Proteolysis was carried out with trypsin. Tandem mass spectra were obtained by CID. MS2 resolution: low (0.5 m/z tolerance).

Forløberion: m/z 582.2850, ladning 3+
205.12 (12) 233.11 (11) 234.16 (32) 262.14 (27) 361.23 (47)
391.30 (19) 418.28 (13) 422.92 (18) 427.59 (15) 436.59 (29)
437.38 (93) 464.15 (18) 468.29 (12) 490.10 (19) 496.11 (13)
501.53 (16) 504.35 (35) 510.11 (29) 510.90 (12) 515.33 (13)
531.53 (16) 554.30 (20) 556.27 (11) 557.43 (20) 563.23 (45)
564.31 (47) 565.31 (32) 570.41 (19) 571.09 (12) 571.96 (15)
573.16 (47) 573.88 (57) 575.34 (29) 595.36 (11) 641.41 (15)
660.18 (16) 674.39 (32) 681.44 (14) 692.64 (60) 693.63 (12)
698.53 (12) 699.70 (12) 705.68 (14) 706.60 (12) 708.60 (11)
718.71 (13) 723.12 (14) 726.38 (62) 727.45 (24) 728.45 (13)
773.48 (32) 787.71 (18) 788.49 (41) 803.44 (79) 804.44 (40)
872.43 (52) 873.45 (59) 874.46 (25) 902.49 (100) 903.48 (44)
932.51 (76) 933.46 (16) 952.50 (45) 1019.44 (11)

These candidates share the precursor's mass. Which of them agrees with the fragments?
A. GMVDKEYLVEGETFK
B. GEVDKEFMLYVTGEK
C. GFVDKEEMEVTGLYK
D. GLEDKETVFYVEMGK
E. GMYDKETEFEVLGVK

D. Matched ions (b and y): 5 for A, 2 for B, 4 for C, 14 for D and 4 for E.

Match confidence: 99%
Fragment ions:
- y7^2+, 437.38
- y4, 464.15
- a5, 515.33
- y5, 563.23
- b11^2+, 641.41
- y6, 726.38
- y6 isotope, 727.45
- b7, 773.48
- b8, 872.43
- y7, 873.45
- y7 isotope, 874.46
- b9, 1019.44